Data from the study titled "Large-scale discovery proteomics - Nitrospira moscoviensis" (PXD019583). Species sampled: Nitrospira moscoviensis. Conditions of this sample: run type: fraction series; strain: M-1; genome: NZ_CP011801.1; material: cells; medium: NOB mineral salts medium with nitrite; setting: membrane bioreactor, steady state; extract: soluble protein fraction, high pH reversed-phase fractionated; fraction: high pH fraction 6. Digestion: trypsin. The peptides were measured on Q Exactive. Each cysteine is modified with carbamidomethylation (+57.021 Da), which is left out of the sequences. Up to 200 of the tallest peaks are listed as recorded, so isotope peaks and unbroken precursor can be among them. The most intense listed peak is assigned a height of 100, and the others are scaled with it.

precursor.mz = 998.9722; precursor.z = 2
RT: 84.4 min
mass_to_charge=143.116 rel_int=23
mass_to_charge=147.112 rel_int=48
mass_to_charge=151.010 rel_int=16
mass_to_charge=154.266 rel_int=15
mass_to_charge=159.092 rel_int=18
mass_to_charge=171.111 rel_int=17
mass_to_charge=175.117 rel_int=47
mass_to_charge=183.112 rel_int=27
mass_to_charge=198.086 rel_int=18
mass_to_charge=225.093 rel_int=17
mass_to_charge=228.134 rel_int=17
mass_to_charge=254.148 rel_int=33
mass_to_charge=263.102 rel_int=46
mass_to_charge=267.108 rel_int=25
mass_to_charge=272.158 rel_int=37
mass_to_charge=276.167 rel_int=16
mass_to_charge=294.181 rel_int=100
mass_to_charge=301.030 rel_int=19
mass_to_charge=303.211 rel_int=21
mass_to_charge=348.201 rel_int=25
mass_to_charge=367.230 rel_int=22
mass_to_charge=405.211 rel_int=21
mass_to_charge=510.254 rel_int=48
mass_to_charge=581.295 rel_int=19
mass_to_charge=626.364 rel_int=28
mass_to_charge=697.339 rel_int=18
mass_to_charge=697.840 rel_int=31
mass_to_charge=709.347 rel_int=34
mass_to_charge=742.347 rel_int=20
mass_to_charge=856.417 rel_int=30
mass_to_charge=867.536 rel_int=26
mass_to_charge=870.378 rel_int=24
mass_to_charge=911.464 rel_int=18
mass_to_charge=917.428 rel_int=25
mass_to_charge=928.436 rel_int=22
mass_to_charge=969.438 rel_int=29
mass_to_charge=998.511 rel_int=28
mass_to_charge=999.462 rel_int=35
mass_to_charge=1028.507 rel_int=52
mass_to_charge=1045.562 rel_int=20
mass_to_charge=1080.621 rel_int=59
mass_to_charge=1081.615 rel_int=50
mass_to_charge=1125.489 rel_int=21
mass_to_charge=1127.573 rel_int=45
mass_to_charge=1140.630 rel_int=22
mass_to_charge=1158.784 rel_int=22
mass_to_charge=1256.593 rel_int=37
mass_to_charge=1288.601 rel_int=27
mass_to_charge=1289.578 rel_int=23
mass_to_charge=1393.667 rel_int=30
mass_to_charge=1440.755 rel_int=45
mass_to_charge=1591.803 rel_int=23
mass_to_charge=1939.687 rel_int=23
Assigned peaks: 147.112 [y1] | 294.181 [y2] | 510.254 [y4] | 581.295 [y5] | 709.347 [y7] | 856.417 [y8] | 1028.507 [y10] | 1127.573 [y11] | 1256.593 [y12] | 1393.667 [y13] | 697.339 [y13^2+] | 263.102 [b2] | 870.378 [b7] | 969.438 [b8] | 1288.601 [b11] | 276.167 [y2-H2O] | 405.211 [y3-H2O] | 254.148 [int(VTA-H2O)] | 267.108 [int(HE)] | 272.158 [int(VTA)] | 348.201 [int(PLH)] | 697.840 [y13^2+ isotope]
Candidate sequences:
1) FDMPLHEVTAFGAASEFK	99%
Elemental formula: C92H133N21O27S; Calculated monoisotopic mass: 1995.9400 Da; Precursor error: -5.1 ppm; Backbone bonds with an ion: 11 of 17; Species: Nitrospira moscoviensis; Neutral mass: 1995.930 Da; Residues whose order the peaks leave open: F1-D2, M3-L5, T9-A10, G12-A13, S15-E16